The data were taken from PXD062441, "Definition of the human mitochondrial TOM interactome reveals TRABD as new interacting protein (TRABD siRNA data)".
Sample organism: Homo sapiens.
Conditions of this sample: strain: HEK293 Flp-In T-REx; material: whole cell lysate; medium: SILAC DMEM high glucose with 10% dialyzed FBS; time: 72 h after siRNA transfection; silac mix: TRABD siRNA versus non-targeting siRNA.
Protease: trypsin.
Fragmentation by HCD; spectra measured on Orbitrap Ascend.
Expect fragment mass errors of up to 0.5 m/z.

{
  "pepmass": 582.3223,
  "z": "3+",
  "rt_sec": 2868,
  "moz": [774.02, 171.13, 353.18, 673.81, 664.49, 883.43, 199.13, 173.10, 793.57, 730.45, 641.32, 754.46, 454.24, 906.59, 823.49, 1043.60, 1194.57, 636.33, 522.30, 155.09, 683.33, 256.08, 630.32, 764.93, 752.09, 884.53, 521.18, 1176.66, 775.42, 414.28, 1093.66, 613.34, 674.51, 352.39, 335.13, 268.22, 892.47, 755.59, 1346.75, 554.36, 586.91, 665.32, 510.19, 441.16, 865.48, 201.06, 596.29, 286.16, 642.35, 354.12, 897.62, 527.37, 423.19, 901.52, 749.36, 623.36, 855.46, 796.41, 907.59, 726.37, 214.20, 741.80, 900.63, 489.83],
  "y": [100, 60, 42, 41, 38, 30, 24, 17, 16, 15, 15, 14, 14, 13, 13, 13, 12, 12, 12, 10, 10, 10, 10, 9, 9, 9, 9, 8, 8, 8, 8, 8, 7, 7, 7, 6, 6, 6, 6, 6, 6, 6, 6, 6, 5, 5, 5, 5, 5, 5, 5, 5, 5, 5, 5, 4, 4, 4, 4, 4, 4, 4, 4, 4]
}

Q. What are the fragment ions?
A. 155.09 [y1]; 256.08 [y2]; 353.18 [y3]; 454.24 [y4]; 664.49 [y6]; 793.57 [y7]; 906.59 [y8]; 1043.60 [y9]; 522.30 [y9++]; 586.91 [y10++]; 630.32 [y11++]; 1346.75 [y12]; 673.81 [y12++]; 730.45 [y13++]; 774.02 [y14++]; 823.49 [y15++]; 199.13 [b2]; 286.16 [b3]; 796.41 [b15++]; 335.13 [y3-H2O]; 775.42 [y7-H2O]; 764.93 [y14-H2O++]; 268.22 [b3-H2O]; 171.13 [a2]; 354.12 [y3 13C]; 665.32 [y6 13C]; 907.59 [y8 13C]

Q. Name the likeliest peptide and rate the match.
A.
- VVSISSEHLEPITPTK[+8.0142] [99%]

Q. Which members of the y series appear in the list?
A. y1, y2, y3, y4, y6, y7, y8, y9, y10, y11, y12, y13, y14 and y15.